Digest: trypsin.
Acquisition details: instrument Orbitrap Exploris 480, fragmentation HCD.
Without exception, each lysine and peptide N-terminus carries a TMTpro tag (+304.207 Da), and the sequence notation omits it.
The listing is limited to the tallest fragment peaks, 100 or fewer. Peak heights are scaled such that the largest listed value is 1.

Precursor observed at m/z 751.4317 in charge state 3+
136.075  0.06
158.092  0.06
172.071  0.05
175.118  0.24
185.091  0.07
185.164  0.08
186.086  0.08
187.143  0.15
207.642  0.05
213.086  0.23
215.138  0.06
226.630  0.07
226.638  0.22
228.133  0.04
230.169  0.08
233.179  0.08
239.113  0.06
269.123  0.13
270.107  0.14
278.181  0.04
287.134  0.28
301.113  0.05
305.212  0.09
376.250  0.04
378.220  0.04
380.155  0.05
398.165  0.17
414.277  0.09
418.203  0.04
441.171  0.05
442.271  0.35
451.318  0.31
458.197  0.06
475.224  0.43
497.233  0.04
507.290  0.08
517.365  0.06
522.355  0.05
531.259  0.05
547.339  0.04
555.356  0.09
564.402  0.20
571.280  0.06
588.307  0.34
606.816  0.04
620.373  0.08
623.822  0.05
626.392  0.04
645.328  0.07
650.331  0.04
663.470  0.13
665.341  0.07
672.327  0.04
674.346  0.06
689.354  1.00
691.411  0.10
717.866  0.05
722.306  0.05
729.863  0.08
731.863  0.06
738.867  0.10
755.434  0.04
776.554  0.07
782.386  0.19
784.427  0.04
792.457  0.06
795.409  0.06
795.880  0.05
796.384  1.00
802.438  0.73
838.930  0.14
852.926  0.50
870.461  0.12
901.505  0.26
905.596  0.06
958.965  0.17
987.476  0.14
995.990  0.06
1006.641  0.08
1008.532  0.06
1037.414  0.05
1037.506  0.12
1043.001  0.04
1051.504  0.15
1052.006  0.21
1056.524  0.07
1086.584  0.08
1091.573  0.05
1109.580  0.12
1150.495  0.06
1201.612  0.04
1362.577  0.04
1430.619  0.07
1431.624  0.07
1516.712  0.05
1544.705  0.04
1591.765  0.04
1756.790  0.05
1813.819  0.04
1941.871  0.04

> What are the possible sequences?
AMIATSETHTELVIK [99%]

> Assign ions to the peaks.
451.318 y1, 564.402 y2, 663.470 y3, 776.554 y4, 905.596 y5, 1006.641 y6, 376.250 b1, 507.290 b2, 620.373 b3, 691.411 b4, 792.457 b5, 1008.532 b7, 1109.580 b8, 623.822 b9(2+), 674.346 b10(2+), 738.867 b11(2+), 795.409 b12(2+), 1091.573 b8-H2O, 665.341 b10-H2O(2+), 729.863 b11-H2O(2+), 305.212 whole tag

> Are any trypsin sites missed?
None present.

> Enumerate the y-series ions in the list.
y1, y2, y3, y4, y5 and y6.

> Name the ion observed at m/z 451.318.
The annotation at m/z 451.318 is y1, which stands for the last residue (K), charge 1+.

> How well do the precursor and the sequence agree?
Theory gives m/z 751.4320; the error is then -0.5 ppm.